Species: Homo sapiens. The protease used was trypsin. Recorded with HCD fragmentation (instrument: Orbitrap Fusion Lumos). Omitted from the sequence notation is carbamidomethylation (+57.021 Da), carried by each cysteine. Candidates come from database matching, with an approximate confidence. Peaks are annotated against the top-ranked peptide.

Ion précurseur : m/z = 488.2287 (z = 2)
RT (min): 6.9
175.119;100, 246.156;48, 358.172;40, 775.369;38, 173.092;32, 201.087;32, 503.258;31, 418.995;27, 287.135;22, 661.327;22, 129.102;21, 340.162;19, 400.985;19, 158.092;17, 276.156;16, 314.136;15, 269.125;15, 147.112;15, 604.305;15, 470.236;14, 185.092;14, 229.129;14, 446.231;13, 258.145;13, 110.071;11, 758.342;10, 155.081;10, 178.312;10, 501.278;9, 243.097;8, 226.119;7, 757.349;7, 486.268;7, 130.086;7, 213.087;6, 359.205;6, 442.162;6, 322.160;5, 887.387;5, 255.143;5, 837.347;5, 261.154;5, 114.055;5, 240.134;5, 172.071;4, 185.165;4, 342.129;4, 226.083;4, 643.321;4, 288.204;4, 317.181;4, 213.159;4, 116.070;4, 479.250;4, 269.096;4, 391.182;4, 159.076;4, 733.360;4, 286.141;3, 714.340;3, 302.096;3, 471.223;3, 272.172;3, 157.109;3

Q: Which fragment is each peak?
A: 175.12 -> y1; 272.17 -> y2; 359.21 -> y3; 503.26 -> y5; 604.31 -> y6; 661.33 -> y7; 775.37 -> y8; 201.09 -> b2; 157.11 -> y1-H2O; 158.09 -> y1-NH3; 255.14 -> y2-NH3; 643.32 -> y7-H2O; 322.16 -> y7-H2O 2+; 758.34 -> y8-NH3; 887.39 -> y9-NH3; 173.09 -> a2; 287.14 -> a3; 159.08 -> internal GT; 172.07 -> internal NG; 185.09 -> internal SP

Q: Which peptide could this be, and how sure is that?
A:
- AENGTGSSPR (prob. 99%)

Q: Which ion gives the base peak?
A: The peak at m/z 175.119 is assigned to y1, which represents the last residue (R), charge 1+.